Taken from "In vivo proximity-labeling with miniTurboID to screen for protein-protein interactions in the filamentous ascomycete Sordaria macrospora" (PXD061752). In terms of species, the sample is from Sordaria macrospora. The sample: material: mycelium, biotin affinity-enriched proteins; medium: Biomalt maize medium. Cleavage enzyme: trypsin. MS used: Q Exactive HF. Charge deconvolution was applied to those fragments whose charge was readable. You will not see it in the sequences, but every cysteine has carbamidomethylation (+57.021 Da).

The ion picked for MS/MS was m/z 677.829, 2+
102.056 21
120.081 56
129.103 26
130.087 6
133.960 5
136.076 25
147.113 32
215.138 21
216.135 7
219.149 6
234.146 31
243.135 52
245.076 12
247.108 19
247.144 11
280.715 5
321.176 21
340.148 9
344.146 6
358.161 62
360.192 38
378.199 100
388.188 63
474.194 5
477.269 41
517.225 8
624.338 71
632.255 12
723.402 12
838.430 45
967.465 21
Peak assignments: {"147.113": "y1", "234.146": "y2", "321.176": "y3", "378.199": "y4", "477.269": "y5", "624.338": "y6", "723.402": "y7", "838.430": "y8", "967.465": "y9", "388.188": "b3", "517.225": "b4", "632.255": "b5", "129.103": "y1-H2O", "130.087": "y1-NH3", "216.135": "y2-H2O", "247.108": "a2", "360.192": "a3", "215.138": "int LE-CO", "219.149": "int VF-CO", "243.135": "int LE", "245.076": "int ED", "247.144": "int VF", "340.148": "int LED-H2O", "344.146": "int EDV", "358.161": "int LED", "102.056": "imm. E", "120.081": "imm. F", "136.076": "imm. Y"}
ID: [Gln->pyro-Glu]-QYLEDVFVGSSK
Match confidence: 99%
Modifications: cyclisation to pyroglutamate on the N-terminus
Formula: C62H91N13O21
Calculated monoisotopic mass: 1353.6452 Da
Bonds covered: 9 of 11
Protein: Reverse transcriptase domain-containing protein (SMACR_06591, A0A8S8ZYK5)
Residues: 175-186
Residues whose order the peaks leave open: Q1-L3